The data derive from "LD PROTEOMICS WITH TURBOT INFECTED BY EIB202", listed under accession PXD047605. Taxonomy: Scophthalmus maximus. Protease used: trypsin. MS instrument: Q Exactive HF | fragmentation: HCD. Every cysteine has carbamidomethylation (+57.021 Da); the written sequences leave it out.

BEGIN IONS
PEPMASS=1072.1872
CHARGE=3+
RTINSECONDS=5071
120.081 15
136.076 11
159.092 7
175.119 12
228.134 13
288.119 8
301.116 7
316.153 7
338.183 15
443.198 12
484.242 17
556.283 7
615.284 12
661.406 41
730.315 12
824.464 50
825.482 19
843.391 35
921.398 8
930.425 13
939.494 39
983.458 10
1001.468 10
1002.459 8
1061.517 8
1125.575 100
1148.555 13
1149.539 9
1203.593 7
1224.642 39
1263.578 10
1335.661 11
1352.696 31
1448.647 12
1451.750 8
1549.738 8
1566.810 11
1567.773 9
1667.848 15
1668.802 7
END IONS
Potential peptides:
#1 TGEPVMDISAFDGQVTDVQVWDYPLLYR: secure, 99%
PTMs: none
Formula: C146H216N34O46S
Precursor mass error: +2.1 ppm
Residues the ladder does not order: T1-E3, P4-V5, F11-D12, G13-Q14, P24-L26
Fragment assignments: 120.081 imm(F) | 136.076 imm(Y) | 159.092 imm(W) | 175.119 y(1) | 228.134 int(QV) | 288.119 b(3) | 301.116 int(DGQ) | 316.153 int(DIS) | 338.183 y(2) | 443.198 int(PVMD) | 484.242 b(5) | 556.283 int(PVMDI) | 615.284 b(6) | 661.406 y(5) | 730.315 b(7) | 824.464 y(6) | 843.391 b(8) | 930.425 b(9) | 939.494 y(7) | 983.458 b(10)-H2O | 1001.468 b(10) | 1125.575 y(8) | 1224.642 y(9) | 1263.578 b(12) | 1335.661 y(10)-NH3 | 1352.696 y(10) | 1448.647 b(14) | 1451.750 y(11) | 1566.810 y(12) | 1667.848 y(13)